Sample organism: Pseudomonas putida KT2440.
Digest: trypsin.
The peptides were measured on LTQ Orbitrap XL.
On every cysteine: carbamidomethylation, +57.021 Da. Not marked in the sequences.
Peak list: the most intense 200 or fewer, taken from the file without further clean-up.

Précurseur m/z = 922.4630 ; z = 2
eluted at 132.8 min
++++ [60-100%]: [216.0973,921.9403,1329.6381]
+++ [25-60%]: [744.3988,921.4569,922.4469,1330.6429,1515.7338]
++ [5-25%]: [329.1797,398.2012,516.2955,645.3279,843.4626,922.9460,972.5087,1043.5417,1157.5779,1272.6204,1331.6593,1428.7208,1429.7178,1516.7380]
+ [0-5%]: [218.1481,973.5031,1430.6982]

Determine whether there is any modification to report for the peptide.
Modifications to report: none.

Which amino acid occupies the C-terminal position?
Arginine, i.e. R.

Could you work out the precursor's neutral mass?
1842.911 Da, where the mass equals 2 times (m/z − 1.00728).

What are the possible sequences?
SQISVGDNAEVVENNLR, 99%

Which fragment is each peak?
516.2955: y4, 645.3279: y5, 744.3988: y6, 843.4626: y7, 972.5087: y8, 1043.5417: y9, 1157.5779: y10, 1272.6204: y11, 1329.6381: y12, 1428.7208: y13, 1515.7338: y14, 216.0973: b2, 329.1797: b3, 398.2012: b4-H2O, 1330.6429: y12 13C, 1429.7178: y13 13C, 1516.7380: y14 13C

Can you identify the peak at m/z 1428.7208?
Ion y13 is the peak at m/z 1428.7208: the last 13 residues (VGDNAEVVENNLR), charge 1+.

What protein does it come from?
Glucans biosynthesis protein G (opgG, Q88D03), residues 442 to 458.